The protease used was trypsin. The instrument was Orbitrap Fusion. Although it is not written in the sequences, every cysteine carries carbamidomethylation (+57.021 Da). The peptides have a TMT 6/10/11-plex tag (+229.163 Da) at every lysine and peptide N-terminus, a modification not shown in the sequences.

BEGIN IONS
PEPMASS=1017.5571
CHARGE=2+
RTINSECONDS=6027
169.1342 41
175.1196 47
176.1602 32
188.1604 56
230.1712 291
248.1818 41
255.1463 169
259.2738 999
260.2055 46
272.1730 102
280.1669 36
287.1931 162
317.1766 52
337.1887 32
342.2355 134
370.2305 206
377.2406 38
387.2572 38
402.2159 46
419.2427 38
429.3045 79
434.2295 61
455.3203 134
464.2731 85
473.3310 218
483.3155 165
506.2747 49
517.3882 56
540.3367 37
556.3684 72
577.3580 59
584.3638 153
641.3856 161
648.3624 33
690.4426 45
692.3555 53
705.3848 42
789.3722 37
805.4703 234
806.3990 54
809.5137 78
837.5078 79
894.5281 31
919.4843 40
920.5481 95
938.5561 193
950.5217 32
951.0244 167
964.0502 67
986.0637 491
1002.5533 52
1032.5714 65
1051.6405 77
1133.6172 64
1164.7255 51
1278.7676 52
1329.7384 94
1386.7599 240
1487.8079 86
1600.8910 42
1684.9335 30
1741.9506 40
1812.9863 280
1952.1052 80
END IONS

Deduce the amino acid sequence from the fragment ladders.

The 2+ precursor at m/z 1017.5571 corresponds to a neutral mass of 2033.100 Da.

In the y series, reading runs from the C-terminus and begins at water plus a proton (19.018):
y1 175.1196: +156.1018 = R
y2 272.1730: +97.0534 = P
y3 419.2427: +147.0697 = F
y4 506.2747: +87.0320 = S
y5 692.3555: +186.0808 = W
y6 806.3990: +114.0435 = N
y7 919.4843: +113.0853 = L/I
y8 1032.5714: +113.0871 = L/I
y9 1133.6172: +101.0458 = T
y11 1329.7384: +196.1212 = tentatively P + V, order unknown
y12 1386.7599: +57.0215 = G
y13 1487.8079: +101.0480 = T
y14 1600.8910: +113.0831 = L/I
From the final y ion to the full peptide (MH+): 433.22 = tentatively G + M(+15.99), after taking off the terminal +229.16, order unknown

From a start of one proton (1.007), the b ions read from the N-terminal end:
b1 287.1931: +286.1858 = G with the terminal +229.16
b2 434.2295: +147.0364 = M(+15.99)
b4 648.3624: +214.1329 = tentatively L/I + T, order unknown
b5 705.3848: +57.0224 = G
b? 1002.5533: +297.1685 = a gap, left open

Result: GM(ox)LTG(196.1212 Da)TLLNWSFPR, incomplete where a mass is shown. Mass does not tell L from I, so L stands for either.

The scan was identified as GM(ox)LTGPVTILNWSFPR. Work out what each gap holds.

Gap 196.1212 -> PV (196.121)
Peptide mass: 2033.097 Da (calculated).

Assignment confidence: confident, 99%
Peak assignments: 175.1196 [y1] | 230.1712 [tag ion] | 255.1463 [y2-NH3] | 272.1730 [y2] | 287.1931 [b1] | 370.2305 [b2-CH4SO] | 402.2159 [y3-NH3] | 419.2427 [y3] | 434.2295 [b2] | 483.3155 [b3-CH4SO] | 506.2747 [y4] | 584.3638 [b4-CH4SO] | 641.3856 [b5-CH4SO] | 648.3624 [b4] | 692.3555 [y5] | 705.3848 [b5] | 789.3722 [y6-NH3] | 806.3990 [y6] | 837.5078 [b7-CH4SO] | 919.4843 [y7] | 938.5561 [b8-CH4SO] | 1002.5533 [b8] | 1032.5714 [y8] | 1051.6405 [b9-CH4SO] | 1133.6172 [y9] | 1164.7255 [b10-CH4SO] | 1278.7676 [b11-CH4SO] | 1329.7384 [y11] | 1386.7599 [y12] | 1487.8079 [y13] | 1600.8910 [y14]